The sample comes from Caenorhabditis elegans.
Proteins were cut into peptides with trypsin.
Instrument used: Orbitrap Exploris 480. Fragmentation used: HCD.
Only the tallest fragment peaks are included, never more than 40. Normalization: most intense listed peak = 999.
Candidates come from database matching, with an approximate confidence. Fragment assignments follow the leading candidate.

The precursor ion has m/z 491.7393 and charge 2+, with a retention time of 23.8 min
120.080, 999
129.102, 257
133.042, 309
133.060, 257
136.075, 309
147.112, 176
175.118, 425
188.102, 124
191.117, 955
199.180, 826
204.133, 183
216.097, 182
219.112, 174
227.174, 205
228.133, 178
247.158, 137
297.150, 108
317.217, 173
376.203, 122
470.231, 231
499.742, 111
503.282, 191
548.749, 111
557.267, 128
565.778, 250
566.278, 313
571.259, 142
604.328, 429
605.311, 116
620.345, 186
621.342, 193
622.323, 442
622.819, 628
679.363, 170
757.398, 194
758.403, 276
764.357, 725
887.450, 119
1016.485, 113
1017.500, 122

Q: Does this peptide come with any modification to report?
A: Yes, record carbamidomethylation on C3.

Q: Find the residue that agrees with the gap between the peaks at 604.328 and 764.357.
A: The spacing comes out at 160.029. That corresponds to cysteine (C) with carbamidomethylation, residue mass 160.031.

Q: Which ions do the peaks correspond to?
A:
ion	m/z
y1	147.112
y2	204.133
y3	317.217
y5	503.282
y6	604.328
y7	764.357
b2	219.112
y1-H2O	129.102
a2	191.117
Imm-F	120.080
Imm-C(cam)	133.042

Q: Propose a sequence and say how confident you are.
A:
#1 AFC(cam)TGELGK (0.90)

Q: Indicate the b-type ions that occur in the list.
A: b2.

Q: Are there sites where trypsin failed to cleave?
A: Zero missed sites.

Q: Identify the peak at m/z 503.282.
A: m/z 503.282 is due to y5, that is, the last 5 residues (GELGK), charge 1+.